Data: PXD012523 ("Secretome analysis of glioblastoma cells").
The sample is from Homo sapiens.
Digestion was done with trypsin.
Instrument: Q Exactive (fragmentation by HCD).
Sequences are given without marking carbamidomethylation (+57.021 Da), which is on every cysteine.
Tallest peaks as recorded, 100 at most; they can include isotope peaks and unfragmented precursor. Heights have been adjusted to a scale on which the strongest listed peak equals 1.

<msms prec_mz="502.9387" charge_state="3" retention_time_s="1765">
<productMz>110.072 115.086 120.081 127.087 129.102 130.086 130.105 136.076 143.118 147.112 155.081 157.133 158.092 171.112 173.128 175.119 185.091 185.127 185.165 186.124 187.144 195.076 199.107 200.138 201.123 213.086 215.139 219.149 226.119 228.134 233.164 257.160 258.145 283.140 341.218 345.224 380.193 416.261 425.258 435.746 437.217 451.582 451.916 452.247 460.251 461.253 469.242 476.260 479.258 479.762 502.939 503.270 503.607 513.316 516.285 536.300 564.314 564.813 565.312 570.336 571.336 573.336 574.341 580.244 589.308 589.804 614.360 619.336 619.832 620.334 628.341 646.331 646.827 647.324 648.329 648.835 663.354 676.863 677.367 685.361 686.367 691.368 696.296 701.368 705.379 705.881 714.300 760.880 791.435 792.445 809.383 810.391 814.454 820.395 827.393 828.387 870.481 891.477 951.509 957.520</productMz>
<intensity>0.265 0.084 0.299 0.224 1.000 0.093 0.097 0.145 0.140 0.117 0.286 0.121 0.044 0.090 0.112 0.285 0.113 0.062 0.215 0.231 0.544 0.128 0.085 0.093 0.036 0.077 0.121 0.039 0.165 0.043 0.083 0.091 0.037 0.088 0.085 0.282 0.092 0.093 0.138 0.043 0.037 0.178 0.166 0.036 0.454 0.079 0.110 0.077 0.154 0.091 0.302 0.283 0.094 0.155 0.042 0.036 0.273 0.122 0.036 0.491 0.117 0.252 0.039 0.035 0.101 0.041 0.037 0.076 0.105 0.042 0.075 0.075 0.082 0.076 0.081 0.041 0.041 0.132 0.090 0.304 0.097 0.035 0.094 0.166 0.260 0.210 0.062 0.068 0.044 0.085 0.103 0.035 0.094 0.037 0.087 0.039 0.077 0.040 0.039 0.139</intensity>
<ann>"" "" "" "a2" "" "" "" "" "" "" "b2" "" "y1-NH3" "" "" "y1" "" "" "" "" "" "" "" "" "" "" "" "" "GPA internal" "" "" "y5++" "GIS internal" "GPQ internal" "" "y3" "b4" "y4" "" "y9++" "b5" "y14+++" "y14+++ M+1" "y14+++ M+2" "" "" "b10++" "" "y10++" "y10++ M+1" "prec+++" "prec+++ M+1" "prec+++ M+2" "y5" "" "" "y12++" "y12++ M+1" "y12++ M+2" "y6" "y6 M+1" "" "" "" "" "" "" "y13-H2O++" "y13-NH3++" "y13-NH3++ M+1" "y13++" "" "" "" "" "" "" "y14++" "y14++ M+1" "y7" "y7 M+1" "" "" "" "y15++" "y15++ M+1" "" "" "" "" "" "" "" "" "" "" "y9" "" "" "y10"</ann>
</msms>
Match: PGPQGISGKDGPAGLR (confidence 0.99)
Elemental formula: C64H107N21O21
Theoretical neutral mass: 1505.7950 Da
Precursor mass error: -0.5 ppm
Share of listed intensity explained: 45%
Bond coverage: 13 of 15
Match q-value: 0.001
Taxon: Homo sapiens
Peptide ends: one end was not made by the enzyme
Order not fixed by the main ion series: G8-K9, G14-L15